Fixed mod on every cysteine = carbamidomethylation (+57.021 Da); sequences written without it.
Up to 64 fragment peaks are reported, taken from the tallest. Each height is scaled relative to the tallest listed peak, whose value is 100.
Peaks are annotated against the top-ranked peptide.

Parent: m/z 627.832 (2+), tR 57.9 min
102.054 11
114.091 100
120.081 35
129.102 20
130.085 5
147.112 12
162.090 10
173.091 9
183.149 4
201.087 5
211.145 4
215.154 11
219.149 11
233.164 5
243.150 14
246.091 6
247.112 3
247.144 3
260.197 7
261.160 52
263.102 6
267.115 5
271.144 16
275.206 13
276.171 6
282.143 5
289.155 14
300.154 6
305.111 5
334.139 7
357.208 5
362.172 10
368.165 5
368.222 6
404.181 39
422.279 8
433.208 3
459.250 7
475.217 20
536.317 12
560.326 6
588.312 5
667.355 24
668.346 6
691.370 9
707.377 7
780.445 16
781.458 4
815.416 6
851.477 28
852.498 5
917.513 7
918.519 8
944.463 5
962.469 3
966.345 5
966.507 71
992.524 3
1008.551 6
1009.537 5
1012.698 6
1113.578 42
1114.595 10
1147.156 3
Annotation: a1 114.09 | imm F 120.08 | y1-H2O 129.10 | y1-NH3 130.09 | y1 147.11 | internal MN 246.09 | a2 261.16 | internal FD 263.10 | b2-H2O 271.14 | y2 275.21 | internal FK 276.17 | b2 289.16 | internal DAI 300.15 | internal FDA 334.14 | b3 404.18 | y3 422.28 | b4 475.22 | y4 536.32 | b5 588.31 | y5 667.36 | y6 780.45 | y7 851.48 | y8 966.51 | y9 1113.58
Candidate peptides:
* [+42.0106]-VFDAIMNFKK | 0.99
PTMs: acetylation on the N-terminus
Theoretical neutral mass: 1253.6478 Da
Backbone bonds with an ion: 9 of 9
Protein's organism: Homo sapiens

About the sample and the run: Organism: Homo sapiens. Digestion enzyme: trypsin. The peptide ions were fragmented by HCD.